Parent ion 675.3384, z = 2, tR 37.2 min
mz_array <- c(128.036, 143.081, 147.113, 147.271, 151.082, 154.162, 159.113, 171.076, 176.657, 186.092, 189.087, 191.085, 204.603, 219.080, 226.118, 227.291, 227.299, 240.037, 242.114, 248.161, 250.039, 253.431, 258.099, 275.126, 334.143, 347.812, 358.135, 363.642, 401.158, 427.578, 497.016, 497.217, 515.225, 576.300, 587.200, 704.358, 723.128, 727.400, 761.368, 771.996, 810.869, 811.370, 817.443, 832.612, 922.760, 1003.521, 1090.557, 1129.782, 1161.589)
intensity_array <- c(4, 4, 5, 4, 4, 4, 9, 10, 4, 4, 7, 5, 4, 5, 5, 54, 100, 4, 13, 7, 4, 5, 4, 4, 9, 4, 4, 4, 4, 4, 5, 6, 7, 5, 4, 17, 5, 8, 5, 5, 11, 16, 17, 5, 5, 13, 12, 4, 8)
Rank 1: STASWIQNVDTK 0.99
Chemical formula: C58H92N16O21
Calculated monoisotopic mass: 1348.6623 Da
Backbone bonds with an ion: 8 of 11
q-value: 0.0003
From protein: Apolipoprotein B-100 (APOB, P04114)
Residues: 2244-2255
Species: Homo sapiens
Residues the ladder does not order: S1-T2, N8-D10
Peaks accounted for: 147.11 = y1, 171.08 = b2-H2O, 189.09 = b2, 242.11 = b3-H2O, 248.16 = y2, 515.23 = b5-H2O, 576.30 = y5, 704.36 = y6, 817.44 = y7, 1003.52 = y8, 1090.56 = y9, 1161.59 = y10

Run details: The sample comes from Homo sapiens. The digestion used trypsin. For these measurements the instrument was Orbitrap Exploris 480 and fragmentation was done by HCD.